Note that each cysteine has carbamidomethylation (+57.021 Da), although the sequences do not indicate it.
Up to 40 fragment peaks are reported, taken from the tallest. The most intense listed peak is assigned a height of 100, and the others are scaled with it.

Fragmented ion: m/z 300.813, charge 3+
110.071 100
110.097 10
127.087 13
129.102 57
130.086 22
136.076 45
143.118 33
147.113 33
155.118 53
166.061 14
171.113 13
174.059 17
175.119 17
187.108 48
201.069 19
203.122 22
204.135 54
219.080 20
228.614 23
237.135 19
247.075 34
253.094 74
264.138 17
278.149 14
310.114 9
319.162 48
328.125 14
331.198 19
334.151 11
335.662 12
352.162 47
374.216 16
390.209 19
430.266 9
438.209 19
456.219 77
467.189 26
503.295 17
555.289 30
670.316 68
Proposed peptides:
1. VMDVHDGK: 0.99
Intensity explained: 71%
Bonds covered: 6 of 7
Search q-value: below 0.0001
Protein match: Keratin, type I cytoskeletal 14 (KRT14, P02533)
Measured neutral mass: 899.417 Da
Residues the ladder does not order: V1-M2
Annotated peaks:
147.113 → y1+
204.135 → y2+
319.162 → y3+
456.219 → y4+
228.614 → y4++
555.289 → y5+
278.149 → y5++
670.316 → y6+
335.662 → y6++
129.102 → y1-H2O+
130.086 → y1-NH3+
187.108 → y2-NH3+
438.209 → y4-H2O+
203.122 → a2+
219.080 → int(MD-CO)
237.135 → int(VH)
247.075 → int(MD)
253.094 → int(HD)
310.114 → int(HDG)
352.162 → int(DVH)
467.189 → int(DVHD)
110.071 → immonium H

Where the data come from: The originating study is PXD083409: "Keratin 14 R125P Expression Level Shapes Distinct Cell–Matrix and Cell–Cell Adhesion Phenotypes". The analysed material came from Homo sapiens. Sample details: material: integrin adhesion complexes from keratinocytes; time: 72 h culture; extract: DTBP-crosslinked integrin adhesion complex isolation, in-gel trypsin digestion. Proteins were cut into peptides with trypsin. Data acquired on Q Exactive HF.